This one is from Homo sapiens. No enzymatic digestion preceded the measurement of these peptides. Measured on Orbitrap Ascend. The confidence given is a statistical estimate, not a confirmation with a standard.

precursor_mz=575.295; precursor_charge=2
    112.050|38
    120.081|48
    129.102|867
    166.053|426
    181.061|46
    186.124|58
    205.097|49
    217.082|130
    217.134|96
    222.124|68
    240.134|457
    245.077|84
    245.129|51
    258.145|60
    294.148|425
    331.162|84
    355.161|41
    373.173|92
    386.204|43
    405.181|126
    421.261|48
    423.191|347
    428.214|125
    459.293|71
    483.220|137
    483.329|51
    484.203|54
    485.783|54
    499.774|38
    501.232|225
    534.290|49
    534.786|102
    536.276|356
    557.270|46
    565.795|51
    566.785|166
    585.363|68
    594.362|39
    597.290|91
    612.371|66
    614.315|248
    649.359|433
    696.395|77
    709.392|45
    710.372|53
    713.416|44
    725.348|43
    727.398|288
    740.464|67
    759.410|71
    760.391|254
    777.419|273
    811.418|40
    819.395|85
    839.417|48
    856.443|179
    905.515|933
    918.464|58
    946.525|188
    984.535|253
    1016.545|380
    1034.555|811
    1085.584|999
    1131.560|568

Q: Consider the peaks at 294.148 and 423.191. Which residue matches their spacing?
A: They sit 129.043 apart, and that matches glutamate (E) (residue mass 129.043).

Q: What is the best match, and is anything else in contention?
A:
- DEKQLIEKM(ox): 99%

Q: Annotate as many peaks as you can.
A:
y(1) 166.053
a(2) 217.082
int EK-H2O 240.134
b(2) 245.077
int EK 258.145
y(2) 294.148
b(3)-H2O 355.161
b(3) 373.173
int EKQ 386.204
y(3)-H2O 405.181
y(3) 423.191
b(4)-H2O 483.220
int KQLI 483.329
b(4)-NH3 484.203
b(4) 501.232
y(4) 536.276
precursor-NH3 2+ 566.785
y(5)-CH4SO 585.363
b(5)-NH3 597.290
b(5) 614.315
y(5) 649.359
b(6)-H2O 709.392
b(6)-NH3 710.372
y(6)-CH4SO 713.416
b(6) 727.398
y(6)-H2O 759.410
y(6)-NH3 760.391
y(6) 777.419
b(7)-NH3 839.417
b(7) 856.443
y(7) 905.515
b(8) 984.535
y(8)-H2O 1016.545
y(8) 1034.555

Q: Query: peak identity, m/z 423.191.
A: m/z 423.191 = y(3); the last 3 residues (EKM), charge 1+.

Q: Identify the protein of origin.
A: ADP-ribosylation factor-like protein 8B (ARL8B, Q9NVJ2), residues 139 to 147.

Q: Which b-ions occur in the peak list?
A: b2, b3, b4, b5, b6, b7 and b8.

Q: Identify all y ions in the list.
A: y1, y2, y3, y4, y5, y6, y7 and y8.